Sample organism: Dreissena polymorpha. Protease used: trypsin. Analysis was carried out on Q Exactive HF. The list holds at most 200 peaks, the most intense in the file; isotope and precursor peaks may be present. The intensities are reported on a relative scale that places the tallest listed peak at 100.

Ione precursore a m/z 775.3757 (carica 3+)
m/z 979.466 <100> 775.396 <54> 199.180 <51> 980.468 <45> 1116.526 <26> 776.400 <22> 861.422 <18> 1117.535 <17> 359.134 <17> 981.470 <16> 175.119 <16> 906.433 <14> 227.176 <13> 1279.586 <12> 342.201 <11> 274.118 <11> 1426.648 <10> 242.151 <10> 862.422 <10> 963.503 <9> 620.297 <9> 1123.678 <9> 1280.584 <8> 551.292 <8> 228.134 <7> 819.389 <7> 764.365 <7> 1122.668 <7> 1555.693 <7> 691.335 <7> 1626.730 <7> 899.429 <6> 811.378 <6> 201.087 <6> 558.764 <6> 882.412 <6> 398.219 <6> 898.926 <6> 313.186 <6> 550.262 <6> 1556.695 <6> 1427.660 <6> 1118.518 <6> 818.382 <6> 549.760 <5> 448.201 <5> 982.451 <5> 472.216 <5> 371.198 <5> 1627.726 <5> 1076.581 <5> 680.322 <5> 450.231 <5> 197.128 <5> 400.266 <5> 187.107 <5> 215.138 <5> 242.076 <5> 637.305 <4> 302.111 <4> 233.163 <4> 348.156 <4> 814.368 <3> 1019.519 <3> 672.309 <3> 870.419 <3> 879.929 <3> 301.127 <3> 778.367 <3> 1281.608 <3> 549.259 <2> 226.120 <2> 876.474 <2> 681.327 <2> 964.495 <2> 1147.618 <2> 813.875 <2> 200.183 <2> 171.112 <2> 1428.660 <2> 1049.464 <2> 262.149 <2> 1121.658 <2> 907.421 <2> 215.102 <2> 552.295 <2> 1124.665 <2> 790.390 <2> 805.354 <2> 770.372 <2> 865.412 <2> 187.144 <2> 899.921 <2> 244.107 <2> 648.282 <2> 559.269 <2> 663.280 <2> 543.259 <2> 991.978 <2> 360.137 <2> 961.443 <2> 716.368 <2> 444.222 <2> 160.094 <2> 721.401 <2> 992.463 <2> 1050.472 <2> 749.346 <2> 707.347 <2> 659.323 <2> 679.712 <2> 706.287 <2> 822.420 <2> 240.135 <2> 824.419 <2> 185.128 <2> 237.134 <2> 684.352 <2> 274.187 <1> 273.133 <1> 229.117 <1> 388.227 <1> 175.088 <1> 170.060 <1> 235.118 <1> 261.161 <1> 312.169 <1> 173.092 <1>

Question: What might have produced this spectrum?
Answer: LIDWGLAEFYHPAMEYNVR
Confidence in the match: very high

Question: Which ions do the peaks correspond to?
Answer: 979.466 [y8], 199.180 [a2], 980.468 [y8+i], 1116.526 [y9], 861.422 [y14-18(2+)], 1117.535 [y9+i], 359.134 [internal DWG], 981.470 [y8+2i], 175.119 [y1], 227.176 [b2], 1279.586 [y10], 342.201 [b3], 274.118 [internal DW-28], 1426.648 [y11], 242.151 [internal GLA], 1280.584 [y10+i], 551.292 [y4], 1555.693 [y12], 1626.730 [y13], 899.429 [y15(2+)+i], 811.378 [y6], 201.087 [internal AE], 558.764 [y9(2+)], 882.412 [y7], 898.926 [y15(2+)], 550.262 [y9-17(2+)], 1556.695 [y12+i], 1427.660 [y11+i], 549.760 [y9-18(2+)], 448.201 [internal FYH], 472.216 [internal IDWG], 371.198 [y3-17], 1627.726 [y13+i], 302.111 [internal DW], 348.156 [internal AEF], 870.419 [y14(2+)], 301.127 [internal YH], 778.367 [y12(2+)], 813.875 [y13(2+)], 200.183 [a2+i], 171.112 [internal GL], 1428.660 [y11+2i], 1049.464 [y17(2+)], 552.295 [y4+i], 805.354 [y13-17(2+)], 244.107 [internal WG], 559.269 [y9(2+)+i], 991.978 [y16(2+)], 360.137 [internal DWG+i], 961.443 [y8-18], 706.287 [internal PAMEYN], 185.128 [internal LA], 274.187 [y2], 273.133 [internal YH-28], 229.117 [internal ID], 388.227 [y3], 235.118 [internal HP], 173.092 [internal AE-28]

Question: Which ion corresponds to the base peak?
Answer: The peak at m/z 979.466 is the ion y8, which here means the last 8 residues (PAMEYNVR), charge 1+.

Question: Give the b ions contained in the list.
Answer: b2 and b3.

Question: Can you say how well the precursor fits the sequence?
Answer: Theoretical m/z 775.3771; mass error -1.9 ppm.

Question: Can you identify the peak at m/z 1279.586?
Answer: The ion observed at m/z 1279.586 is y10. It represents the last 10 residues (YHPAMEYNVR), charge 1+.